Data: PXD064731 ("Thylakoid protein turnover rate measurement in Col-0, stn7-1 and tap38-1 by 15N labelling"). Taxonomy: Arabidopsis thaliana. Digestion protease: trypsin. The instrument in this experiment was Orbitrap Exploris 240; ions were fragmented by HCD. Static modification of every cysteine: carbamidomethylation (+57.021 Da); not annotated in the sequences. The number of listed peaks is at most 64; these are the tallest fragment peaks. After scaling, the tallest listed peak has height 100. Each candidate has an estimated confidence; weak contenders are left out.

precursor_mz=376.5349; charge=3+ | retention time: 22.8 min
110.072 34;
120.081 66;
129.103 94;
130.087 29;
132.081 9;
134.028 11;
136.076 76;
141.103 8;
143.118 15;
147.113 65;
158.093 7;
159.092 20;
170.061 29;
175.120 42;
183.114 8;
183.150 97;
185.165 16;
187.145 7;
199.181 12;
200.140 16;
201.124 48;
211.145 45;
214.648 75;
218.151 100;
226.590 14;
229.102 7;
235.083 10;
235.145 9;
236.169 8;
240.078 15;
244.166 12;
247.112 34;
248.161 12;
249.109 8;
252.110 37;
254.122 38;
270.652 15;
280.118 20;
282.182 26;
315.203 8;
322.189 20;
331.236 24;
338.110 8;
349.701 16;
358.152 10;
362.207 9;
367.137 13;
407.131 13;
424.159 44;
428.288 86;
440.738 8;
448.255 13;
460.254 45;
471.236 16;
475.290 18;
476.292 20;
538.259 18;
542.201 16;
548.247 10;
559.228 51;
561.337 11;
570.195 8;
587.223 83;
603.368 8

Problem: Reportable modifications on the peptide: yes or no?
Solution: No modifications to list.

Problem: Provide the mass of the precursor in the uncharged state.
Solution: Applying (m/z − 1.00728) × 3 yields 1126.583 Da.

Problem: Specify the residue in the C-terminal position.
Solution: That is lysine (K).

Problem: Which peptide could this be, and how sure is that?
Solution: {"NHDGYLPIAK": "very high"}

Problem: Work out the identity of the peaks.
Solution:
  110.072 immonium H
  129.103 y1-H2O
  130.087 y1-NH3
  136.076 immonium Y
  147.113 y1
  183.150 int. LP-CO
  200.140 y2-H2O
  201.124 y2-NH3
  211.145 int. LP
  214.648 y4 2+
  218.151 y2
  235.083 b2-NH3
  252.110 b2
  282.182 int. PIA
  331.236 y3
  367.137 b3
  407.131 b4-NH3
  424.159 b4
  428.288 y4
  559.228 a5
  570.195 b5-NH3
  587.223 b5

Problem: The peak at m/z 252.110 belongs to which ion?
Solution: m/z 252.110, ion b2, the first 2 residues (NH), charge 1+.